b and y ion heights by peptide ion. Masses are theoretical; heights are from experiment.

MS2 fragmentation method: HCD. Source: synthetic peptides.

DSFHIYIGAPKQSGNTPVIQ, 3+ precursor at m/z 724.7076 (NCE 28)
147.08/100 "y1+"
260.16/77 "y2+"
956.98/42 "b18++"
1004.48/42 "b9+"
600.28/40 "b5+"
858.92/36 "b16++"
876.43/34 "b7+"
487.19/30 "b4+"
763.34/29 "b6+"
456.28/23 "y4+"
808.40/14 "b15++"
933.45/13 "b8+"
943.48/10 "y9+"
1013.52/10 "b19++"
907.45/6 "b17++"
502.75/3 "b9++"
679.35/2 "b12++"
751.38/2 "b14++"
467.23/1 "b8++"
722.86/1 "b13++"

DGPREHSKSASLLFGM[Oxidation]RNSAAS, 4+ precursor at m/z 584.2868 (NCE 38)
106.05/100 "y1+"
633.32/64 "b12++"
177.09/34 "y2+"
689.86/31 "b13++"
692.31/30 "b6+"
576.77/28 "b11++"
577.28/28 "b16+++"
519.27/27 "y15+++"
454.22/23 "b8++"
533.26/20 "b10++"
779.34/18 "b7+"
752.34/17 "y7+"
497.74/12 "b9++"
555.25/12 "b5+"
809.36/12 "y8+"
390.18/10 "b7++"
667.33/10 "b18+++"
696.34/10 "b19+++"
346.66/9 "b6++"
426.21/8 "b4+"
629.32/6 "b17+++"
956.43/6 "y9+"
740.37/5 "y21+++"
865.42/5 "b16++"
173.06/2 "b2+"

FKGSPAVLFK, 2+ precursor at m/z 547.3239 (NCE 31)
818.48/100 "y8+"
473.79/27 "y9++"
674.42/22 "y6+"
276.17/18 "b2+"
294.18/12 "y2+"
407.27/11 "y3+"
800.47/10 "b8+"
147.11/7 "y1+"
761.46/7 "y7+"
687.38/5 "b7+"
259.14/4 "b5++"
420.22/3 "b4+"
506.33/3 "y4+"
946.57/3 "y9+"
947.53/3 "b9+"
333.19/2 "b3+"
588.31/1 "b6+"

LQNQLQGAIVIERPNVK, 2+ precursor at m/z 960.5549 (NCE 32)
1195.72/100 "y11+"
1323.77/72 "y12+"
954.57/50 "y8+"
242.15/49 "b2+"
1067.66/47 "y9+"
1436.86/39 "y13+"
855.50/34 "y7+"
356.19/30 "b3+"
484.25/29 "b4+"
742.42/25 "y6+"
613.38/19 "y5+"
1138.69/19 "y10+"
597.34/15 "b5+"
457.28/12 "y4+"
839.98/12 "y15++"
1678.96/12 "y15+"
1564.92/9 "y14+"
725.39/7 "b6+"
853.45/6 "b8+"
1178.69/6 "b11+"
662.39/5 "y12++"
1307.73/5 "b12+"
718.93/4 "y13++"
966.54/4 "b9+"
1463.83/4 "b13+"
246.18/3 "y2+"
887.50/3 "b16++"
1065.61/3 "b10+"

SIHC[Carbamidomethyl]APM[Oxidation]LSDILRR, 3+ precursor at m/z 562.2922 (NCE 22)
674.35/100 "y11++"
742.88/58 "y12++"
338.18/42 "b3+"
594.33/29 "y10++"
558.81/23 "y9++"
175.12/13 "y1+"
201.12/13 "b2+"
279.20/13 "y4++"
498.21/6 "b4+"
569.25/6 "b5+"
755.88/6 "b13++"

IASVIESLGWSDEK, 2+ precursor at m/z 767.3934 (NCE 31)
1050.47/100 "y9+"
1163.56/90 "y10+"
721.32/75 "y6+"
921.43/69 "y8+"
185.13/54 "b2+"
272.16/39 "b3+"
371.23/39 "b4+"
1349.66/38 "y12+"
478.21/35 "y4+"
834.40/24 "y7+"
664.29/17 "y5+"
1262.63/15 "y11+"
276.16/12 "y2+"
391.18/12 "y3+"
1420.70/10 "y13+"
484.31/8 "b5+"
147.11/6 "y1+"
582.28/4 "y10++"
675.33/3 "y12++"
700.39/3 "b7+"
613.36/1 "b6+"

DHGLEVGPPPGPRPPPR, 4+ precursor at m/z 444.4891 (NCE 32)
485.78/100 "y9++"
562.82/51 "y11++"
534.31/50 "y10++"
552.24/42 "b5+"
437.26/33 "y8++"
310.11/15 "b3+"
708.33/15 "b7+"
423.20/14 "b4+"
253.09/13 "b2+"
356.54/10 "y10+++"
612.35/6 "y12++"
175.12/5 "y1+"
466.28/5 "y4+"
324.19/4 "y9+++"
651.31/4 "b6+"
388.73/2 "y7++"
873.51/2 "y8+"

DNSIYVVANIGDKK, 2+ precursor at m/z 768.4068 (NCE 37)
230.08/100 "b2+"
317.11/82 "b3+"
1106.62/74 "y10+"
844.49/56 "y8+"
745.42/50 "y7+"
943.56/47 "y9+"
275.21/40 "y2+"
447.26/40 "y4+"
674.38/28 "y6+"
560.34/26 "y5+"
147.11/13 "y1+"
430.19/13 "b4+"
390.23/7 "y3+"
1219.70/7 "y11+"
593.26/6 "b5+"
553.81/3 "y10++"
862.43/3 "b8+"

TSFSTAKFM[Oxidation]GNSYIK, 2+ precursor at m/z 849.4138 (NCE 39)
147.11/100 "y1+"
189.09/75 "b2+"
260.20/48 "y2+"
681.36/27 "y6+"
423.26/19 "y3+"
336.16/16 "b3+"
510.29/13 "y4+"
870.44/12 "b8+"
595.27/9 "b6+"
423.19/8 "b4+"
975.46/8 "y8+"
552.28/6 "y9++"
624.34/6 "y5+"
828.39/5 "y7+"

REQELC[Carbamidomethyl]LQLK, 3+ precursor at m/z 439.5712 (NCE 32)
543.25/100 "b4+"
661.37/53 "y5+"
414.21/37 "b3+"
501.34/28 "y4+"
656.34/19 "b5+"
260.20/18 "y2+"
286.15/18 "b2+"
147.11/14 "y1+"
388.26/10 "y3+"
774.45/7 "y6+"
816.37/4 "b6+"
272.13/3 "b4++"
331.19/3 "y5++"